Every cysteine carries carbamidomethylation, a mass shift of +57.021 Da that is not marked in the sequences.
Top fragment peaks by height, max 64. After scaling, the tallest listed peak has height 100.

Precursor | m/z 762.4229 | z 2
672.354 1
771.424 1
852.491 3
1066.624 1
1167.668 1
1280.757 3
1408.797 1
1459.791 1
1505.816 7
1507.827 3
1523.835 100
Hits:
1. DQLTK(hib)VLQEHVK (possible, 40%)
Observed mass: 1522.831 Da
What each peak is: y7+ at 852.49, y8+ +K(hib) at 1066.62, y9+ +T at 1167.67, y10+ +L at 1280.76, y11+ +Q at 1408.80, b5+ at 672.35, b6+ +V at 771.42, prec+ at 1523.84

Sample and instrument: Material from Mus musculus was analysed. Sample details: material: kidney. The digestion used trypsin. Source instrument: timsTOF Pro. Fragment m/z values are singly charged equivalents where a charge could be assigned, and as recorded otherwise.